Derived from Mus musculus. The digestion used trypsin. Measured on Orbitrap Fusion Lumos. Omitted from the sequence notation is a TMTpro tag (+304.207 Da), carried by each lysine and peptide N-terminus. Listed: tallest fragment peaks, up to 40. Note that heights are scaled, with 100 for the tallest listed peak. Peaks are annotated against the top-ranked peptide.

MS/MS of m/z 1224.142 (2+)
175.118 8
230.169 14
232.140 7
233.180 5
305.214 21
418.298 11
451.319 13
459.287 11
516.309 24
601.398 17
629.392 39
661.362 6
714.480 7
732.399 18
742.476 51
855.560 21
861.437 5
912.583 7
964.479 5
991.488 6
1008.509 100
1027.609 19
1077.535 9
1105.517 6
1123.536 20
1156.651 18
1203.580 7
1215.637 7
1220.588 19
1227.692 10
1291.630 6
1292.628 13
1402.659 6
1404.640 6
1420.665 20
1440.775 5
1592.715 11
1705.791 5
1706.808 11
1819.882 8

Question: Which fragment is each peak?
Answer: {"175.118": "y1 +R", "232.140": "y2 +G", "661.362": "y6", "732.399": "y7 +A", "861.437": "y8 +E", "1008.509": "y9 +F", "1123.536": "y10 +N[Deamidated]", "1220.588": "y11 +P", "1291.630": "y12 +A", "1420.665": "y13 +E", "1592.715": "y15 +GD", "1705.791": "y16 +L", "459.287": "b2 +PG", "516.309": "b3 +G", "629.392": "b4 +L", "742.476": "b5 +L", "855.560": "b6 +L", "912.583": "b7 +G", "1027.609": "b8 +D", "1156.651": "b9 +E", "1227.692": "b10 +A", "991.488": "y9-NH3", "1105.517": "y10-H2O", "1402.659": "y13-H2O", "601.398": "a4", "714.480": "a5", "305.214": "whole tag"}

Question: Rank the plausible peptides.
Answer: PGGLLLGDEAPN[Deamidated]FEANTTIGR, probability 0.99

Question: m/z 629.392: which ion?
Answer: It is b4 at m/z 629.392: the first 4 residues (PGGL), charge 1+.

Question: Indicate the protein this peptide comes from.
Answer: Peroxiredoxin-6 (Prdx6, O08709), residues 2 to 22.